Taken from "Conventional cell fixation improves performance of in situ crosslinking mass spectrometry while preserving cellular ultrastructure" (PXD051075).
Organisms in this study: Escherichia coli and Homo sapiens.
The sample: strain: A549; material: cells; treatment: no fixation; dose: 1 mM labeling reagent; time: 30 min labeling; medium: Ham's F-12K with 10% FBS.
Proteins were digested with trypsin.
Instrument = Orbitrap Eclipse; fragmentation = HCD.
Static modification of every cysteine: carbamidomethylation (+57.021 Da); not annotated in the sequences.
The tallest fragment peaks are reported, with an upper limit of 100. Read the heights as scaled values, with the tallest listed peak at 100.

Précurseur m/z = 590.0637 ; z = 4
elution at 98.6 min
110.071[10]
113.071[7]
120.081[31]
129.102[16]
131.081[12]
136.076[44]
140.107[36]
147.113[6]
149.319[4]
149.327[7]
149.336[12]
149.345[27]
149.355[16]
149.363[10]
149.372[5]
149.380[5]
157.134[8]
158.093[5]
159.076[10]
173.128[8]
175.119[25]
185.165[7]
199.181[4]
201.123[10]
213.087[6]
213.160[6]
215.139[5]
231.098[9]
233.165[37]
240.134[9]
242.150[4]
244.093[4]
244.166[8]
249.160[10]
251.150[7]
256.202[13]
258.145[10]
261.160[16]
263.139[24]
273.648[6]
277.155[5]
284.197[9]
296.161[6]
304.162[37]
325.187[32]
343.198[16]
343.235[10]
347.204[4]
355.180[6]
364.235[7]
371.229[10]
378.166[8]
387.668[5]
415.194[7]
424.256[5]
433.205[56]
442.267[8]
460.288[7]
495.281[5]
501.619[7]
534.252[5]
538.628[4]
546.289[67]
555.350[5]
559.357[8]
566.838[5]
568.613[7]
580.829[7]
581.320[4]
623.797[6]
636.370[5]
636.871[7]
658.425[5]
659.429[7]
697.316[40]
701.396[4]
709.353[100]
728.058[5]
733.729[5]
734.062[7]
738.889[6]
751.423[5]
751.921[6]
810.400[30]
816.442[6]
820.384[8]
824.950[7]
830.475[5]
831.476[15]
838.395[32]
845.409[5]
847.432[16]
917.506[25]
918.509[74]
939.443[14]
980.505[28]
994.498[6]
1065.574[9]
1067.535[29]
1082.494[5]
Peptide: GTK[Propionyl]VILHLKEDQTEYLEER, probability 0.90
Modified residues: propionylation on K3
Formula: C104H169N27O35
Calculated mass: 2356.2274 Da
Share of listed intensity explained: 49%
Bonds covered: 13 of 18
Observed mass: 2356.226 Da
Assignments: y1 175.119; y2 304.162; y3 433.205; y4 546.289; y4^2 273.648; y5 709.353; y5^2 355.180; y6 838.395; y7 939.443; y8^2 534.252; y13^2 845.409; y17^3 733.729; b2 159.076; b3 343.198; b4 442.267; b5 555.350; b14^2 824.950; y1-NH3 158.093; y3-H2O 415.194; y6-H2O 820.384; b3-H2O 325.187; b4-H2O 424.256; b11-H2O^2 636.871; b12-NH3^2 701.396; b13-H2O^2 751.423; b13-NH3^2 751.921; b14-NH3^2 816.442; a2 131.081; int(VI-CO) 185.165; int(TE-H2O) 213.087; int(VI) 213.160; int(TE) 231.098; int(KE-H2O) 240.134; int(DQ) 244.093; int(YL-CO) 249.160; int(LH) 251.150; int(K[Propionyl]V-CO) 256.202; int(KE) 258.145; int(YL) 277.155; int(K[Propionyl]V) 284.197; int(ILH) 364.235; int(LKE) 371.229; imm. H 110.071; imm. Y 136.076; y17^3 iso1 734.062